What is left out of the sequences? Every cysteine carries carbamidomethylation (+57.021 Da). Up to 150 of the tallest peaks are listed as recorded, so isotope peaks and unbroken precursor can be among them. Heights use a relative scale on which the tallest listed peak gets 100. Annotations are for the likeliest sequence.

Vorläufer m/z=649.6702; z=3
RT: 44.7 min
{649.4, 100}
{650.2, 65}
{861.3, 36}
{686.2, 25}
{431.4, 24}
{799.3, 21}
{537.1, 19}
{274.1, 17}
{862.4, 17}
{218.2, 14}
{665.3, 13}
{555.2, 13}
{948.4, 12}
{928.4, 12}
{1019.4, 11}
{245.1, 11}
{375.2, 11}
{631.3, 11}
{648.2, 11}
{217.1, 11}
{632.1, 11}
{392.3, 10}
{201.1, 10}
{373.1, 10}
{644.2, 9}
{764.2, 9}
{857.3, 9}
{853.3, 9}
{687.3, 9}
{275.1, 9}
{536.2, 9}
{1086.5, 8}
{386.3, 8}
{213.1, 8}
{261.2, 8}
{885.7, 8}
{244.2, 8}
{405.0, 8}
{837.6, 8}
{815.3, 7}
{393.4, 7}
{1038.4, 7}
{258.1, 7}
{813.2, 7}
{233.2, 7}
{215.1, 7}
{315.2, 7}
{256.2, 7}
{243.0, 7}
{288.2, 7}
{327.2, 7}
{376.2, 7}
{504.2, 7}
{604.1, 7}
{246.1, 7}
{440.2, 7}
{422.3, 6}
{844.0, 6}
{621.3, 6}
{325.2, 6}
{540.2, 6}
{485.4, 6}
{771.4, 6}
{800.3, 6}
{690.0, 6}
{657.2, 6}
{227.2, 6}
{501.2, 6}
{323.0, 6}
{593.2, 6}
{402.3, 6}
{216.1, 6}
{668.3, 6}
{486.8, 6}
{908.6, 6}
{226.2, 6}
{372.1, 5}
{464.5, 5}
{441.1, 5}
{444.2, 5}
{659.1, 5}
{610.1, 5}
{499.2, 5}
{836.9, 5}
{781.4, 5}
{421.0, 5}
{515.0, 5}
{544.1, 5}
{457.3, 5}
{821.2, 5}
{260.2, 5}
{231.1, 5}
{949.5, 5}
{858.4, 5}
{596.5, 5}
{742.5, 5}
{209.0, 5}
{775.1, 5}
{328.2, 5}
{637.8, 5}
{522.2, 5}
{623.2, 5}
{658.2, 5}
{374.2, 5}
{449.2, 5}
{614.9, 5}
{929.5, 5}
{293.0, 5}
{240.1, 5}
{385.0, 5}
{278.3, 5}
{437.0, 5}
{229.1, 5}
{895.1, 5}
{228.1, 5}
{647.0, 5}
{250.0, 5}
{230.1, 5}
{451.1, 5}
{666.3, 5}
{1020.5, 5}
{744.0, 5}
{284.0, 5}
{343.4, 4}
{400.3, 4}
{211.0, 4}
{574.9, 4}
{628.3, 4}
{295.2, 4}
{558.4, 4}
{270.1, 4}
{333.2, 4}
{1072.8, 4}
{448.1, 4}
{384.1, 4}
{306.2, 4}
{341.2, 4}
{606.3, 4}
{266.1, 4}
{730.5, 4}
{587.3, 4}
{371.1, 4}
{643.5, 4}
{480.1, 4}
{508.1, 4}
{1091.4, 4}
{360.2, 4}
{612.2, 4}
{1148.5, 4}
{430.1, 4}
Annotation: 218.2 y(2)+ +AK, 480.1 y(4)+ +FD, 537.1 y(5)+ +G, 665.3 y(6)+ +Q, 861.3 y(8)+ +PV, 431.4 y(8)++, 948.4 y(9)+ +S, 1019.4 y(10)+ +A, 1148.5 y(11)+ +E, 574.9 y(11)++, 631.3 y(12)++ +L, 327.2 b(3)+ +GK[Butyryl]A, 440.2 b(4)+ +L, 555.2 b(5)+ +D, 686.2 b(6)+ +M, 799.3 b(7)+ +L, 928.4 b(8)+ +E, 1086.5 b(10)+ +AS, 668.3 b(6)-H2O+, 781.4 b(7)-H2O+, 666.3 y(6)+ M+1, 687.3 b(6)+ M+1, 800.3 b(7)+ M+1, 862.4 y(8)+ M+1, 929.5 b(8)+ M+1, 949.5 y(9)+ M+1, 1020.5 y(10)+ M+1
Proposed peptide: GK[Butyryl]ALDMLEASPVQGFDAK (0.85)
PTMs: butyrylation on K2
Elemental formula: C86H139N21O28S
Theoretical neutral mass: 1945.9819 Da
Mass error: +3.5 ppm
Intensity explained: 25%
Bond coverage: 12 of 17
Protein match: Malate dehydrogenase (mdh, P49814)
Residues: 46-63
Order taken from the database: G1-A3, P11-V12, F15-D16, A17-K18

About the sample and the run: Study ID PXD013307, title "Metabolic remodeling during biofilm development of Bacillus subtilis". This one is from Bacillus subtilis subsp. subtilis NCIB 3610 = ATCC 6051 = DSM 10. Conditions of this sample: strain: NCIB 3610; material: pellicle biofilm cells; time: 32 h. Enzymatic digestion was performed using trypsin. Frag. method: HCD. MS2 resolution: low (0.5 m/z tolerance).